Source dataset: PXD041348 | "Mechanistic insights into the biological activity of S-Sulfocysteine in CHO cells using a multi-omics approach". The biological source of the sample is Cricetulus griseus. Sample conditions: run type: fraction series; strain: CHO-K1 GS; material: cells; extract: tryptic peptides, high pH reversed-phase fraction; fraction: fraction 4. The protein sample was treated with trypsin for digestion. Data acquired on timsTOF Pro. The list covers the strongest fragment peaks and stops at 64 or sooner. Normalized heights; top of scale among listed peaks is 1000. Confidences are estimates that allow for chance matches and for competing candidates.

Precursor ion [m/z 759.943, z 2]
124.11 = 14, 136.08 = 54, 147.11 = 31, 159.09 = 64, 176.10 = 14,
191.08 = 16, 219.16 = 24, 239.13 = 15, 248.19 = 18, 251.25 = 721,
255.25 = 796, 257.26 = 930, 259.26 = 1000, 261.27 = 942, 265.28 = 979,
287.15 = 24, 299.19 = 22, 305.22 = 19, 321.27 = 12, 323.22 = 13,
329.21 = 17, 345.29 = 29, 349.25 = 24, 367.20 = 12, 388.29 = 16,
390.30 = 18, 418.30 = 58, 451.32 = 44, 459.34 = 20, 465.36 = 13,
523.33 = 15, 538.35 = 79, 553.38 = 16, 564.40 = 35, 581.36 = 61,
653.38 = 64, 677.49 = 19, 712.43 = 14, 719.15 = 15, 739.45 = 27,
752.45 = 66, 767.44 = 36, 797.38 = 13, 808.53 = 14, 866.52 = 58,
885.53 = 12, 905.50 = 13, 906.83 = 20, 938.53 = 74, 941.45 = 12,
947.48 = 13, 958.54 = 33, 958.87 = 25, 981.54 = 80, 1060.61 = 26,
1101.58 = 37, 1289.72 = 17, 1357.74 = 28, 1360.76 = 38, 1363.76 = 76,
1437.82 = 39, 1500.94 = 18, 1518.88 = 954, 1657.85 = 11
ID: [+304.2071]-LYWVDSK[+304.2071] (0.90)
PTMs: a TMTpro tag on the N-terminus and a TMTpro tag on K7
Formula: C60[13C]14H113N11[15N]4O18
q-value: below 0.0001
Order not fixed by the main ion series: none
Assigned peaks:
| m/z | ion |
|---|---|
| 136.08 | imm(Y) |
| 159.09 | imm(W) |
| 305.22 | intact tag |
| 390.30 | a1 |
| 418.30 | b1 |
| 451.32 | y1 |
| 538.35 | y2 |
| 581.36 | b2 |
| 653.38 | y3 |
| 739.45 | a3 |
| 752.45 | y4 |
| 767.44 | b3 |
| 866.52 | b4 |
| 938.53 | y5 |
| 981.54 | b5 |
| 1101.58 | y6 |
| 1518.88 | parent |